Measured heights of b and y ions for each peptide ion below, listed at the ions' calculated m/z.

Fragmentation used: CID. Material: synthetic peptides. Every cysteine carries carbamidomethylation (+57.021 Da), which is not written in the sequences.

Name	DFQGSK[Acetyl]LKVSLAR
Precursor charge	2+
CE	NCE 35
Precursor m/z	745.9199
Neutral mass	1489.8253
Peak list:
246.1561;2 "y2"
263.1026;2 "b2"
359.2401;4 "y3"
391.1612;2 "b3"
446.2722;38 "y4"
448.1827;4 "b4"
478.8162;3 "y8++"
522.3322;7 "y9++"
523.2875;1 "b9++"
535.2147;2 "b5"
545.3406;36 "y5"
550.8430;23 "y10++"
566.8035;1 "b10++"
614.8723;22 "y11++"
673.4355;40 "y6"
688.4064;100 "y12++"
705.3203;5 "b6"
786.5196;34 "y7"
818.4043;10 "b7"
946.4993;2 "b8"
956.6251;17 "y8"
1043.6571;14 "y9"
1045.5676;23 "b9"
1100.6786;54 "y10"
1132.5997;4 "b10"
1228.7372;6 "y11"
1245.6837;2 "b11"
1316.7208;5 "b12"
//

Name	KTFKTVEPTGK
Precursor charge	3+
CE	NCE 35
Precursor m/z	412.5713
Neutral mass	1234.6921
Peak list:
147.1128;6 "y1"
201.6210;6 "y4++"
204.1343;2 "y2"
266.1423;2 "y5++"
315.6765;6 "y6++"
353.2183;4 "b6++"
366.2003;8 "y7++"
377.2183;6 "b3"
402.2347;36 "y4"
430.2478;8 "y8++"
503.7820;18 "y9++"
505.3133;22 "b4"
516.7899;2 "b9++"
531.2773;20 "y5"
545.3006;26 "b10++"
554.3058;100 "y10++"
606.3610;4 "b5"
630.3457;12 "y6"
731.3934;8 "y7"
//

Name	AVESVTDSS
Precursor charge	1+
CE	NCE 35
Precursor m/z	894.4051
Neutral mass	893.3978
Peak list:
300.1554;2 "b3"
387.1874;5 "b4"
409.1565;3 "y4"
486.2558;43 "b5"
508.2249;6 "y5"
587.3035;24 "b6"
595.2570;12 "y6"
702.3304;57 "b7"
724.2996;13 "y7"
789.3625;100 "b8"
823.3680;2 "y8"
//

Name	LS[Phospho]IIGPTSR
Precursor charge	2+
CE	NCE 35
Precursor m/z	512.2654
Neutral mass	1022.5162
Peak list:
175.1190;9 "y1"
262.1510;9 "y2"
281.0897;14 "b2"
315.6821;4 "y6++"
363.1987;3 "y3"
372.2242;7 "y7++"
394.1738;23 "b3"
460.2514;79 "y4"
517.2729;96 "y5"
564.2793;9 "b5"
630.3569;100 "y6"
743.4410;29 "y7"
849.4117;1 "b8"
910.4394;6 "y8"
//

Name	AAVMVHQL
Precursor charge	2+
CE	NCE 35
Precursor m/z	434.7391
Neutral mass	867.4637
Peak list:
132.1019;3 "y1"
143.0815;10 "b2"
242.1499;34 "b3"
260.1605;6 "y2"
305.1625;5 "b6++"
314.1678;3 "y5++"
363.7020;85 "y6++"
369.1918;47 "b7++"
373.1904;19 "b4"
397.2194;100 "y3"
399.2206;5 "y7++"
472.2588;15 "b5"
496.2878;51 "y4"
609.3177;8 "b6"
627.3283;82 "y5"
726.3967;48 "y6"
737.3763;11 "b7"
797.4338;1 "y7"
//

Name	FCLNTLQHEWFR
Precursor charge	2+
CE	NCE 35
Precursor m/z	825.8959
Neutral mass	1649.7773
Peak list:
308.1064;13 "b2"
322.1874;8 "y2"
421.1904;8 "b3"
451.7170;1 "y6++"
507.7449;2 "b8++"
508.2667;37 "y3"
535.2333;4 "b4"
558.7829;3 "y8++"
572.2662;2 "b9++"
615.8044;9 "y9++"
636.2810;9 "b5"
637.3093;46 "y4"
665.3058;1 "b10++"
672.3464;29 "y10++"
738.8401;10 "b11++"
749.3651;12 "b6"
752.3617;26 "y11++"
774.3682;100 "y5"
877.4236;3 "b7"
902.4268;61 "y6"
1014.4825;20 "b8"
1015.5108;60 "y7"
1116.5585;43 "y8"
1143.5251;26 "b9"
1230.6014;50 "y9"
1329.6045;13 "b10"
1343.6855;28 "y10"
1476.6729;15 "b11"
1503.7162;1 "y11"
//

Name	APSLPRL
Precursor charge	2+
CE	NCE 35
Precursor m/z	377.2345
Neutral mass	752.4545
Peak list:
169.0972;23 "b2"
256.1292;4 "b3"
288.2030;2 "y2"
293.1896;4 "y5++"
311.6872;3 "b6++"
341.7159;100 "y6++"
369.2133;10 "b4"
385.2558;40 "y3"
498.3398;7 "y4"
585.3719;55 "y5"
682.4246;2 "y6"
//

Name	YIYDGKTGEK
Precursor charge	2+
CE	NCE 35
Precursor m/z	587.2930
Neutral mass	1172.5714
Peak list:
277.1547;18 "b2"
310.1741;1 "y6++"
333.1768;2 "y3"
434.2245;5 "y4"
440.2180;5 "b3"
449.2193;40 "y8++"
505.7613;10 "y9++"
555.2449;6 "b4"
562.3195;1 "y5"
619.3409;17 "y6"
734.3679;20 "y7"
897.4312;100 "y8"
898.4305;28 "b8"
1010.5153;2 "y9"
1027.4731;3 "b9"
//

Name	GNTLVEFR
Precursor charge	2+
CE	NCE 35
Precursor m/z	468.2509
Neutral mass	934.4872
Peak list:
172.0717;5 "b2"
175.1190;8 "y1"
273.1194;8 "b3"
322.1874;11 "y2"
332.1949;2 "y5++"
382.7187;27 "y6++"
386.2034;19 "b4"
439.7402;100 "y7++"
451.2299;61 "y3"
485.2718;12 "b5"
550.2984;52 "y4"
614.3144;6 "b6"
663.3824;15 "y5"
761.3828;3 "b7"
764.4301;9 "y6"
//

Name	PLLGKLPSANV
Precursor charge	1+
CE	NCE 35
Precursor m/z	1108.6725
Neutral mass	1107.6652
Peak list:
324.2282;3 "b3"
381.2496;3 "b4"
487.2511;9 "y5"
509.3446;31 "b5"
600.3351;15 "y6"
622.4286;100 "b6"
719.4814;4 "b7"
728.4301;6 "y7"
785.4516;19 "y8"
806.5134;7 "b8"
877.5505;47 "b9"
898.5356;20 "y9"
991.5935;55 "b10"
1011.6197;3 "y10"
//

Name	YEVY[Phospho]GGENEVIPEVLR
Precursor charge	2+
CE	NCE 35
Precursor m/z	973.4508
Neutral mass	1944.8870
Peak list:
387.2714;3 "y3"
613.3668;100 "y5"
635.2112;3 "b4"
692.2327;1 "b5"
726.4509;23 "y6"
749.2542;1 "b6"
777.8636;1 "y13++"
825.5193;6 "y7"
827.3978;5 "y14++"
878.2968;3 "b7"
891.9191;1 "y15++"
954.5618;4 "y8"
992.3397;2 "b8"
1068.6047;3 "y9"
1121.3823;4 "b9"
1197.6473;2 "y10"
1220.4507;14 "b10"
1254.6688;2 "y11"
1311.6903;7 "y12"
1333.5348;50 "b11"
1554.7200;2 "y13"
1559.6301;2 "b13"
1658.6986;1 "b14"
1771.7826;2 "b15"
//

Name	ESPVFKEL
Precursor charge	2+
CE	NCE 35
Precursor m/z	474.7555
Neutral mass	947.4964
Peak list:
217.0819;6 "b2"
261.1445;3 "y2"
366.7182;100 "y6++"
389.2395;55 "y3"
409.2082;3 "b7++"
410.2342;3 "y7++"
413.2031;1 "b4"
536.3079;46 "y4"
560.2715;2 "b5"
635.3763;3 "y5"
732.4291;22 "y6"
817.4091;3 "b7"
//

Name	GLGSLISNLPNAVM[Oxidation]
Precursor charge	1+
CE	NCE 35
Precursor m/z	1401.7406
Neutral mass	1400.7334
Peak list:
541.3344;2 "b6"
547.2545;100 "y5"
628.3665;2 "b7"
660.3385;21 "y6"
742.4094;4 "b8"
774.3815;13 "y7"
855.4935;44 "b9"
861.4135;33 "y8"
952.5462;3 "b10"
974.4976;10 "y9"
1066.5891;13 "b11"
1087.5817;3 "y10"
1137.6262;27 "b12"
1174.6136;8 "y11"
1231.6351;11 "y12"
1236.6947;78 "b13"
//

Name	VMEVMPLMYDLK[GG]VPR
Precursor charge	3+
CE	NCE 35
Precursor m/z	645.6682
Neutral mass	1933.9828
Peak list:
231.1162;6 "b2"
272.1717;5 "y2"
360.1588;6 "b3"
371.2401;4 "y3"
459.2272;4 "b4"
502.7798;3 "y7++"
568.3000;2 "y8++"
590.2676;4 "b5"
613.3780;7 "y4"
673.3685;23 "y10++"
726.4621;2 "y5"
738.8887;31 "y11++"
782.8823;1 "b12++"
788.4229;13 "y12++"
800.4045;1 "b7"
832.4164;1 "b13++"
841.4890;2 "y6"
852.9442;100 "y13++"
918.4645;5 "y14++"
931.4450;2 "b8"
1004.5524;3 "y7"
//